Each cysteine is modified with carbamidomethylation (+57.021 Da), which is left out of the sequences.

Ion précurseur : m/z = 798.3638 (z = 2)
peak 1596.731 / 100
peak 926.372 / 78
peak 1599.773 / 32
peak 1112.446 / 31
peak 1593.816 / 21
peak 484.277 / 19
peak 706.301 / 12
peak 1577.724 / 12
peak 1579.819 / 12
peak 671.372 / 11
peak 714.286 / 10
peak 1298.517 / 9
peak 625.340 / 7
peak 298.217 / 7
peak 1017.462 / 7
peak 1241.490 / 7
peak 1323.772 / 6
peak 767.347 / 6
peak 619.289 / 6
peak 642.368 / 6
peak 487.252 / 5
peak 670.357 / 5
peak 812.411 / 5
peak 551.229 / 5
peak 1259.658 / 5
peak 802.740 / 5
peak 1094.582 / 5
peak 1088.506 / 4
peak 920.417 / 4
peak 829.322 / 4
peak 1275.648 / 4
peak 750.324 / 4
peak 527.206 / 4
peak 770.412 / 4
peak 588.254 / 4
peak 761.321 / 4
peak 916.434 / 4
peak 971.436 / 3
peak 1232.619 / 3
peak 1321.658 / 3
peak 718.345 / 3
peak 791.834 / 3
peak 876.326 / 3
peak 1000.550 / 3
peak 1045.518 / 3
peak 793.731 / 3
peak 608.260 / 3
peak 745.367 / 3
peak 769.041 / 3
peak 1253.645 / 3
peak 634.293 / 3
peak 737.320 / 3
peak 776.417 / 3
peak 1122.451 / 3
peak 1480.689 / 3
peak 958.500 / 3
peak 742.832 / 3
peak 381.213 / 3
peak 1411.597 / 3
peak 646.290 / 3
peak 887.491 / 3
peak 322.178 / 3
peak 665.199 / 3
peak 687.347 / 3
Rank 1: LALGEWPDYSECR
Chance of being right: 99%
Other candidates: none found
Chemical formula: C70H102N18O23S | Calculated monoisotopic mass: 1594.7086 Da | Error: +2.8 ppm | Explained intensity: 35% | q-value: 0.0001 | Neutral mass: 1594.713 Da | Order not shown by the fragments: L1-A2, S10-R13
What each peak is:
926.372  y7
1112.446  y8
484.277  b5
706.301  y11²⁺
714.286  y5
1298.517  y10
298.217  b3
1241.490  y9
670.357  b6
551.229  y4
829.322  y6
1045.518  b9
1411.597  y11

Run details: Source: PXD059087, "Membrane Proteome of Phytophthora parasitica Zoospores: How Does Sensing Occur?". The biological source of the sample is Phytophthora nicotianae. Sample details: material: zoospore flagella membrane fraction; time: zoospore stage; medium: V8 liquid medium, then 2% water agar for 7 days, zoospores released in water; extract: membrane-enriched (Mem-PER), SDS-PAGE gel band in-gel tryptic digest. Proteins were subjected to digestion with trypsin. Tandem mass spectra were obtained on timsTOF Pro.